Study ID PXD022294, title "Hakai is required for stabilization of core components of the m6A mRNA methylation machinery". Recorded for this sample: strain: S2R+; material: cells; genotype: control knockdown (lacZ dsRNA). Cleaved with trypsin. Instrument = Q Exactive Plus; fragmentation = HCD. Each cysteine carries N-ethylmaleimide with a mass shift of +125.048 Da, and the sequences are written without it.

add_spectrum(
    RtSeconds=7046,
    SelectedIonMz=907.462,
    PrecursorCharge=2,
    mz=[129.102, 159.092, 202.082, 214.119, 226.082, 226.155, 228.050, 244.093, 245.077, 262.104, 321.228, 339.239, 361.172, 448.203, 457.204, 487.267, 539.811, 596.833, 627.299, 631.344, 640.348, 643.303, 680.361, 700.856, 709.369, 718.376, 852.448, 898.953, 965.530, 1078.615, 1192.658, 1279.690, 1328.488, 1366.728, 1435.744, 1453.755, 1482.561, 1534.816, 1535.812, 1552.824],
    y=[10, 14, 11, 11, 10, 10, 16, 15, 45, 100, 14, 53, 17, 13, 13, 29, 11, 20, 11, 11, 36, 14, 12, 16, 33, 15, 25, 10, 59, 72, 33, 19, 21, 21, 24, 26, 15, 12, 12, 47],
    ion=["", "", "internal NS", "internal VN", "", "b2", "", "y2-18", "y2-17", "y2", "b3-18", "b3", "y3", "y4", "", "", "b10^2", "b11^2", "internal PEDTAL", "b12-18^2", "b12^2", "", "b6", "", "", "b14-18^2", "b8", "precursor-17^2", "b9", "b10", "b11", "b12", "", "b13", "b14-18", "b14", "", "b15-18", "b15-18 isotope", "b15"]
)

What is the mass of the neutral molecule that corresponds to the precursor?
1812.909 Da, where the mass equals 2 times (m/z − 1.00728).

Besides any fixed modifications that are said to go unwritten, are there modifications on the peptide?
Modifications to report: none.

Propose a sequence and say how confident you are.
KPIPEDTALLNSSSVNE
Estimated confidence: near certain
Lower-ranked matches: n/a

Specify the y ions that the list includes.
y2, y3 and y4.